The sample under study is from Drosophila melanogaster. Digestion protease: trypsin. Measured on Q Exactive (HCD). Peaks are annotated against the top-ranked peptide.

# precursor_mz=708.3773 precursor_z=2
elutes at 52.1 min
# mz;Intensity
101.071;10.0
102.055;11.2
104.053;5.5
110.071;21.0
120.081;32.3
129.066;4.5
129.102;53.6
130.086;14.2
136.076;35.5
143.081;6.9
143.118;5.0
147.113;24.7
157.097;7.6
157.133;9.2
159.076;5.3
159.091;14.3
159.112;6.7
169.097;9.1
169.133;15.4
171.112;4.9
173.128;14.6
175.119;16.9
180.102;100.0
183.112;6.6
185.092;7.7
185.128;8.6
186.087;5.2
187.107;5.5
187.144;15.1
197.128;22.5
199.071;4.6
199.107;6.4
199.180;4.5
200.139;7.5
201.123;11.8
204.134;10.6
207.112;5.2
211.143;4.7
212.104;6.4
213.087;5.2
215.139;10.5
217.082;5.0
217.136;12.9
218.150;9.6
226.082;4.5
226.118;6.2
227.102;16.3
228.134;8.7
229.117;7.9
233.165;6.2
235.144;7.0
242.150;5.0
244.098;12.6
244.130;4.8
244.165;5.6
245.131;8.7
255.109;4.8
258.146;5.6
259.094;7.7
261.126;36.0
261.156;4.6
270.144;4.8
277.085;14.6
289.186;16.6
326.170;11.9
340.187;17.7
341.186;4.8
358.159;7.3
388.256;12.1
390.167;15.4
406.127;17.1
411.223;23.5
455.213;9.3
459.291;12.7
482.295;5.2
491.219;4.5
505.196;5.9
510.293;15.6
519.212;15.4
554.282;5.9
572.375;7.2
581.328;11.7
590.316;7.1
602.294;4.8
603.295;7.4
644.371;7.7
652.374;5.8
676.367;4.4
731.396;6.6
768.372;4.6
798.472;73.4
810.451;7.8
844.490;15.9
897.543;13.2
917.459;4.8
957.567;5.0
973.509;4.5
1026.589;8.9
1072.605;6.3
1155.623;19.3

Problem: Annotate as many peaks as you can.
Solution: y1 +K 147.113, y2 +A 218.150, y3 +A 289.186, y4 +V 388.256, y5 +A 459.291, y6 +I 572.375, y8 +PE 798.472, y9 +V 897.543, y10 +E 1026.589, y11 +E 1155.623, b2 +LM[Oxidation] 261.126, b3 +E 390.167, b4 +E 519.212, y1-18 129.102, y1-17 130.086, y2-18 200.139, y2-17 201.123, b2-64 197.128, b3-64 326.170, b4-64 455.213, b5-64 554.282, a4 491.219, internal AVA 242.150, internal PEI 340.187, internal EEV 358.159, internal M[Oxidation]EE 406.127, internal PEIA 411.223, internal M[Oxidation]EEV 505.196, internal PEIAV 510.293, internal PEIAVA 581.328, imm. E 102.055, imm. M 104.053

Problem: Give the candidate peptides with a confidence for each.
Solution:
  LM[Oxidation]EEVPEIAVAAK (99%)

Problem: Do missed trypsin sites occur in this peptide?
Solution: No missed cleavages.

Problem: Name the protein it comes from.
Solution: Smallminded, isoform A (smid, Q9VS62), residues 162 to 174.

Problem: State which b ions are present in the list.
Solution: b2, b3 and b4.

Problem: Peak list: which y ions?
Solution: y1, y2, y3, y4, y5, y6, y8, y9, y10 and y11.